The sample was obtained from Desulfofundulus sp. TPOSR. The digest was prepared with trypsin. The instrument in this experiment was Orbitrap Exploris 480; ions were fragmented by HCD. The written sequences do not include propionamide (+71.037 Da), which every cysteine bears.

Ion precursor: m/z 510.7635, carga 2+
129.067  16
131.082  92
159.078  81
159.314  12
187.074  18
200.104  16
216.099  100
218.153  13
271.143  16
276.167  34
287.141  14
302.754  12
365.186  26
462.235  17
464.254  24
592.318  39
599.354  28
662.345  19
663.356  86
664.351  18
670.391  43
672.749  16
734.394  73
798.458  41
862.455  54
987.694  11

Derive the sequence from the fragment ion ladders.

The neutral mass calculated from the precursor m/z 510.7635 and charge 2+ is 1019.512 Da.

The y ladder begins at 19.018 (water plus a proton) and is read from the C-terminus:
y2 218.153: +199.135 = a gap (could be A + K, in either order)
y3 365.186: +147.033 = M(+15.99)
y4 464.254: +99.068 = V
y5 592.318: +128.064 = Q
y6 663.356: +71.038 = A
y7 734.394: +71.038 = A
y ion 862.455: +128.061 = a gap (could be Q, or A + G, in either order)
Subtract the last y ion from the whole peptide (MH+): 158.06 = a gap (could be A + S, or G + T, in either order)

b ladder (N-terminus first), start = proton (1.007):
b2 159.078: +158.071 = a gap (could be A + S, or G + T, in either order)
b3 216.099: +57.021 = G
b4 287.141: +71.042 = A

The steps fix {158.071}GAAAQVM[Oxidation]{199.135}, where a mass stands for residues that they leave open.

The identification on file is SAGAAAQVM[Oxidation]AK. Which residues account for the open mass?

158.071 Da is SA, whose residues add up to 158.069.
199.135 Da is AK, whose residues add up to 199.132.
The peptide's calculated mass is 1019.507 Da.

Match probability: 99%
Labelled peaks: internal-AG (129.067); a2 (131.082); b2 (159.078); internal-AQ (200.104); b3 (216.099); y2 (218.153); internal-AAQ (271.143); b4 (287.141); y3 (365.186); y4 (464.254); y5 (592.318); y6-CH4SO (599.354); y6 (663.356); y7-CH4SO (670.391); y7 (734.394); y9-CH4SO (798.458); y9 (862.455)